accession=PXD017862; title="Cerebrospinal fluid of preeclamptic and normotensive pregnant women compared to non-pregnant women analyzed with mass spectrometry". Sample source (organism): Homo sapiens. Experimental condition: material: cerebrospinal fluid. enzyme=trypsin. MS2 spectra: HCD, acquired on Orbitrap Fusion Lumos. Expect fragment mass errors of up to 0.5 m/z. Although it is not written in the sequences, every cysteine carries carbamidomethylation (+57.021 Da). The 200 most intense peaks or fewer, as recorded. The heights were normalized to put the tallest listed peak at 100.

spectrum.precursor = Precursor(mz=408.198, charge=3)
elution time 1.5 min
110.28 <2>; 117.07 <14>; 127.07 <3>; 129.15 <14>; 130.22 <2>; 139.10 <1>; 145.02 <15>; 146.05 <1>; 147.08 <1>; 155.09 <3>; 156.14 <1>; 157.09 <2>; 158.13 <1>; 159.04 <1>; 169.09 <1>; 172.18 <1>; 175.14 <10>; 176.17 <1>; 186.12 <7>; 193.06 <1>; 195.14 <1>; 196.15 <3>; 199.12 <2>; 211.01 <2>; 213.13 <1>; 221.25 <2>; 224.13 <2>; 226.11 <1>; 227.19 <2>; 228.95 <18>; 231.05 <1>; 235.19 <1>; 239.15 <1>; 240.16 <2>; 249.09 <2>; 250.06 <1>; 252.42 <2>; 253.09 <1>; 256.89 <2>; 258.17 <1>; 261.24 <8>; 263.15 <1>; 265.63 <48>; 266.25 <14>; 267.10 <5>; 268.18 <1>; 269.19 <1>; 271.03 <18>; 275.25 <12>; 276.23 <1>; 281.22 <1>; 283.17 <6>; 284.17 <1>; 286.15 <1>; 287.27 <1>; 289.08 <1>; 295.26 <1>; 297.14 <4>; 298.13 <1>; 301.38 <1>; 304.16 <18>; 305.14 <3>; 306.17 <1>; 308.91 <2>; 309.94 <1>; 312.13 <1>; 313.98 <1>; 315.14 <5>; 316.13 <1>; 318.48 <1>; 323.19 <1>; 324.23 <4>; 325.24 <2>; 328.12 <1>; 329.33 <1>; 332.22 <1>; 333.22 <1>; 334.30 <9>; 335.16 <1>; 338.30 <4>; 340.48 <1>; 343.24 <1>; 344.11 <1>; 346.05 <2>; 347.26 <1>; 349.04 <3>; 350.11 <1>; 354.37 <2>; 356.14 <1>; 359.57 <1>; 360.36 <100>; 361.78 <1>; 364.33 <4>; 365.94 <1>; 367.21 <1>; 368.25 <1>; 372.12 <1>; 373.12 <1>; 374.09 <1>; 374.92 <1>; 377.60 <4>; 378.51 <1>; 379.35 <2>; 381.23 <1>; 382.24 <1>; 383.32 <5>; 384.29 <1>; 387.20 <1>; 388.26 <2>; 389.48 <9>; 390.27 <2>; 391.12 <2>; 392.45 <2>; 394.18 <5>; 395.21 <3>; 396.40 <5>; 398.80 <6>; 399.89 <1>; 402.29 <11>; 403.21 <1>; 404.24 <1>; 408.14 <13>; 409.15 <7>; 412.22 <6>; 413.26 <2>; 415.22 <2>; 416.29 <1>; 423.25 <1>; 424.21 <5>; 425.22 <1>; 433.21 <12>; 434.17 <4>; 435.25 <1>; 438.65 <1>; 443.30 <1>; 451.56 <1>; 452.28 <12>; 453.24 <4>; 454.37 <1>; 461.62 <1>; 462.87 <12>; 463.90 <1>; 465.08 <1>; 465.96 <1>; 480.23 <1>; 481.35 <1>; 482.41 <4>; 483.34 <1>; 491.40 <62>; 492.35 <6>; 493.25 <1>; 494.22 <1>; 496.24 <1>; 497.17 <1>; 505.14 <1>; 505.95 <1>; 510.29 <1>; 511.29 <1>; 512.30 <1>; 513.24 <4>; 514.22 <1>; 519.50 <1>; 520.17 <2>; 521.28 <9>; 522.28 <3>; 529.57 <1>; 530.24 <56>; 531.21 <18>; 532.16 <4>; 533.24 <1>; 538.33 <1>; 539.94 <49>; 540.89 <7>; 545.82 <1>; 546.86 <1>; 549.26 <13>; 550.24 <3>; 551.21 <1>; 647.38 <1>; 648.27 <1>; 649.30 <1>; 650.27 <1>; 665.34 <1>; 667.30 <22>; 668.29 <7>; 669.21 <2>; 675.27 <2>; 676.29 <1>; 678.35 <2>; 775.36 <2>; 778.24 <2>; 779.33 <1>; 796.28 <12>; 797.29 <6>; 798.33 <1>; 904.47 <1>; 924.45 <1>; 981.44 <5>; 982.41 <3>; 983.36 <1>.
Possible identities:
* GSPGKEHPEER | 99%
Bonds covered: 9 of 10
Source protein: Seizure 6-like protein (SEZ6L, Q9BYH1)
Observed mass: 1221.572 Da
Peak assignments: 117.07 is a2, 127.07 is b2-H2O, 145.02 is b2, 175.14 is y1, 265.63 is y4²⁺, 304.16 is y2, 334.30 is y5²⁺, 360.36 is y9³⁺, 398.80 is y6²⁺, 402.29 is precursor-H2O³⁺, 433.21 is y3, 434.17 is y3 13C, 462.87 is y7²⁺, 491.40 is y8²⁺, 513.24 is y4-NH3, 514.22 is y4-NH3 13C, 530.24 is y4, 531.21 is y4 13C, 539.94 is y9²⁺, 667.30 is y5, 668.29 is y5 13C, 796.28 is y6, 797.29 is y6 13C, 981.44 is y8, 982.41 is y8 13C